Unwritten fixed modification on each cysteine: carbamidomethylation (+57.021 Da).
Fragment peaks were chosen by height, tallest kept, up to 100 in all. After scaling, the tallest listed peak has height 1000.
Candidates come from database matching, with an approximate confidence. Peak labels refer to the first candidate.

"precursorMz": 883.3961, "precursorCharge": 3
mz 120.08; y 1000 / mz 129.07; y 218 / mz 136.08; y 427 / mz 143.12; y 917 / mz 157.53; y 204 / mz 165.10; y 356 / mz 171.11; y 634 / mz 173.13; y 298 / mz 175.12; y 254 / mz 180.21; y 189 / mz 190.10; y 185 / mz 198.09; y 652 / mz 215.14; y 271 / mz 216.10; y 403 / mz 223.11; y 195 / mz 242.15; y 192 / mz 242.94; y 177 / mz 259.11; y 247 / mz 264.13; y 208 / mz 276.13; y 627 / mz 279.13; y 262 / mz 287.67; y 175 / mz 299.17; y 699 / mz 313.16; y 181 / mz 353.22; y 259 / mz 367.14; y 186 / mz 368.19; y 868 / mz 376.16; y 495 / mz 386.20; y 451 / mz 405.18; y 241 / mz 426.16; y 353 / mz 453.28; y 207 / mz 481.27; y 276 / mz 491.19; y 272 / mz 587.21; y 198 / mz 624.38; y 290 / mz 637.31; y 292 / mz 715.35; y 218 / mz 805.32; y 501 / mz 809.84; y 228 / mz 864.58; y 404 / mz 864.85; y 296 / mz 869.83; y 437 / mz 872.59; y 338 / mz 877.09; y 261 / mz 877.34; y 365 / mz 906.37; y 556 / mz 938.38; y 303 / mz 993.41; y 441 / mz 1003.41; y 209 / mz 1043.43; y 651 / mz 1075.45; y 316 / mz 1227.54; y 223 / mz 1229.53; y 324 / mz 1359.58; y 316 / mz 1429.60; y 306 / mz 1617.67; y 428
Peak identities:
120.08: immonium F
143.12: a2
368.19: b4-H2O
299.17: b3
198.09: QS-H2O internal
1043.43: y8
171.11: b2
276.13: FQ internal
906.37: y7
805.32: y6
376.16: y3
386.20: b4
993.41: y17-NH3^2+
1617.67: y14
136.08: immonium Y
216.10: QS internal
1229.53: y10
1075.45: y18^2+
1429.60: y12
864.85: y15-NH3^2+
481.27: b5-H2O
491.19: y4
405.18: FQE internal
242.15: LQ internal
Rank 1: GLQSIFQEQGMAESVHTWQDHGY - near certain, 99%
PTMs: none; Theoretical neutral mass: 2647.1762 Da; Error: -3.7 ppm; Intensity explained: 58%; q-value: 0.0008; Protein: Spermine synthase (SMS, P52788); Organism: Homo sapiens; Residues the ladder does not order: G1-L2, F6-Q9, G10-M11, A12-E13, S14-V15, W18-Q19, H21-Y23

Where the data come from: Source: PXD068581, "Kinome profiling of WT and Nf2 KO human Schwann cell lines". The analysed material came from Homo sapiens. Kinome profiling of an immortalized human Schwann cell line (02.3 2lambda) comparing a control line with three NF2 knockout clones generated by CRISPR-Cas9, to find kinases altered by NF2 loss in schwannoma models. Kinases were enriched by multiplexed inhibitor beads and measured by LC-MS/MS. Sample details: strain: hTERT ipn02.3 2lambda Schwann cell line; material: cultured Schwann cells; genotype: NF2 knockout; clone: NF2 knockout clone 3; medium: DMEM with 10% fetal bovine serum; extract: multiplexed kinase inhibitor bead (MIB) enrichment. The digest was prepared with trypsin. Which instrument and fragmentation? Q Exactive HF and HCD.